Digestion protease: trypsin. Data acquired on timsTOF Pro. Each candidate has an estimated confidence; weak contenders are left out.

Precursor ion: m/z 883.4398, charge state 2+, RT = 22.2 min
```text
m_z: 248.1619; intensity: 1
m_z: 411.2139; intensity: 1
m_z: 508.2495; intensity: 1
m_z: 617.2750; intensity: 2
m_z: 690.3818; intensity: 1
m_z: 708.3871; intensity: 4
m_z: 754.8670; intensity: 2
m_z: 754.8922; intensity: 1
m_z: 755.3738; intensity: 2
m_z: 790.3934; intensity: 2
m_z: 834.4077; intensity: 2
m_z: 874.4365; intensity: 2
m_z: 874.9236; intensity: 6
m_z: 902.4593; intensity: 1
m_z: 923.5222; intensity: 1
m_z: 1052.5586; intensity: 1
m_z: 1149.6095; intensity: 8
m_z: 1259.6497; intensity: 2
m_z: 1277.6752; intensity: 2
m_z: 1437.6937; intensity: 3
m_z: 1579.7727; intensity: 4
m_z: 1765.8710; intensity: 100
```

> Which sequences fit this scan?
VSAAC[Carbamidomethyl]QPESKPSIYTK, probability 99%

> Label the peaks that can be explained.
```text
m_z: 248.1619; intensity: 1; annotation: y2
m_z: 411.2139; intensity: 1; annotation: unknown
m_z: 508.2495; intensity: 1; annotation: unknown
m_z: 617.2750; intensity: 2; annotation: b6
m_z: 690.3818; intensity: 1; annotation: y6-H2O
m_z: 708.3871; intensity: 4; annotation: y6
m_z: 754.8670; intensity: 2; annotation: y13++
m_z: 754.8922; intensity: 1; annotation: unknown
m_z: 755.3738; intensity: 2; annotation: y13++ M+1
m_z: 790.3934; intensity: 2; annotation: y14++
m_z: 834.4077; intensity: 2; annotation: unknown
m_z: 874.4365; intensity: 2; annotation: parent-H2O++
m_z: 874.9236; intensity: 6; annotation: parent-NH3++
m_z: 902.4593; intensity: 1; annotation: unknown
m_z: 923.5222; intensity: 1; annotation: y8
m_z: 1052.5586; intensity: 1; annotation: y9
m_z: 1149.6095; intensity: 8; annotation: y10
m_z: 1259.6497; intensity: 2; annotation: y11-H2O
m_z: 1277.6752; intensity: 2; annotation: y11
m_z: 1437.6937; intensity: 3; annotation: y12
m_z: 1579.7727; intensity: 4; annotation: y14
m_z: 1765.8710; intensity: 100; annotation: parent
```

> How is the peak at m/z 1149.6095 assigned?
m/z 1149.6095 is identified as y10, representing the last 10 residues (PESKPSIYTK), charge 1+.

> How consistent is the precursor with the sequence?
Theoretical m/z = 883.4431, thus error = -3.7 ppm.

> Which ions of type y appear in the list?
y2, y6, y8, y9, y10, y11, y12, y13 and y14.

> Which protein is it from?
LOW QUALITY PROTEIN: vitellogenin 3, phosvitinless (vtg3, A0A9Q9YLM5, Cyprinus carpio), residues 1154 to 1169 (other genes whose proteins hold it: 19).